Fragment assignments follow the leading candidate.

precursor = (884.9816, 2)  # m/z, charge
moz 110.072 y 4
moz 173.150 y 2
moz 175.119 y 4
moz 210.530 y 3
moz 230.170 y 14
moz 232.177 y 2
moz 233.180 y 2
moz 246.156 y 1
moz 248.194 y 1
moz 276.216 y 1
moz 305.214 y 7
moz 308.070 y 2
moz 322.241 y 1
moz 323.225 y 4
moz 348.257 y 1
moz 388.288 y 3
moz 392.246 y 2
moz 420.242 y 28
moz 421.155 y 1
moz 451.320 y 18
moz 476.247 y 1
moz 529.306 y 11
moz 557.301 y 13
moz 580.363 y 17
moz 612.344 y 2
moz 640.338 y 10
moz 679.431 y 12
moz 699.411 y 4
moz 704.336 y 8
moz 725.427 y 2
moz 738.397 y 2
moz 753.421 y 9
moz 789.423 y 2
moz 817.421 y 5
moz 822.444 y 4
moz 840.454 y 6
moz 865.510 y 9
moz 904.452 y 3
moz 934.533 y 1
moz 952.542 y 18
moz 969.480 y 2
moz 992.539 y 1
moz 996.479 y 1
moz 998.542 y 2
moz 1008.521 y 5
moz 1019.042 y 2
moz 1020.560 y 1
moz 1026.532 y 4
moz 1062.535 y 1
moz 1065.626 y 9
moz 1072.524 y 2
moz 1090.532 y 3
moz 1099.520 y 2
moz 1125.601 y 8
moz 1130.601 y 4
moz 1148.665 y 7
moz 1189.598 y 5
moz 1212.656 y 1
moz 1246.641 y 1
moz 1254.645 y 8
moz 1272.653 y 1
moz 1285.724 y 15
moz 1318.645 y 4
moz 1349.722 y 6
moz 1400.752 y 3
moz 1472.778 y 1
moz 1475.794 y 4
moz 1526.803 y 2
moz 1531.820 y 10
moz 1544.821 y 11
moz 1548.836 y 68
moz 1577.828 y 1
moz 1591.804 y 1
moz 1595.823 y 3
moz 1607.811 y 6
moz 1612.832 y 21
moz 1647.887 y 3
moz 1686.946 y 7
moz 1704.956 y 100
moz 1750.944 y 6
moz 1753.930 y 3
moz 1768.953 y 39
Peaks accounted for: 451.320 y1 +K(+304.21), 580.363 y2 +E, 679.431 y3 +V, 865.510 y4 +W, 952.542 y5 +S, 1065.626 y6 +I, 1212.656 y7 +M(+15.99), 1349.722 y8 +H, 420.242 b1 +(+304.21)-D, 557.301 b2 +H, 704.336 b3 +M(+15.99), 817.421 b4 +I, 904.452 b5 +S, 1090.532 b6 +W, 1189.598 b7 +V, 1318.645 b8 +E, 934.533 y5-H2O, 1148.665 y7-CH4SO, 1285.724 y8-CH4SO, 640.338 b3-CH4SO, 753.421 b4-CH4SO, 840.454 b5-CH4SO, 1026.532 b6-CH4SO, 1072.524 b6-H2O, 1125.601 b7-CH4SO, 1254.645 b8-CH4SO, 392.246 a1, 529.306 a2, 789.423 a4, 1062.535 a6, 1768.953 p, 110.072 immonium H, 305.214 intact tag
Candidates:
1) (+304.21)-DHM(+15.99)ISWVEK(+304.21) (99%)
PTMs: a TMTpro tag on the N-terminus, oxidation on M3 and a TMTpro tag on K9; Calculated mass: 1767.9475 Da; Precursor mass error: +0.7 ppm; Matched intensity: 47%; Source protein: ATP synthase subunit b (ATP5PB, A0A9F2KV11); Position in protein: 215-223; Organism: Python bivittatus; Observed mass: 1767.949 Da

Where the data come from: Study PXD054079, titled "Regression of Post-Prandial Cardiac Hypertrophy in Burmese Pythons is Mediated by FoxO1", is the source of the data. Sample from Python bivittatus. Recorded for this sample: material: heart ventricle tissue; mixed: pooled feeding timepoints (TMT multiplex). Peptides were generated by digestion with trypsin. The spectra were recorded on Q Exactive HF-X. These are deconvoluted peaks, so an ion of higher charge, the precursor included, can appear at its 1+ m/z.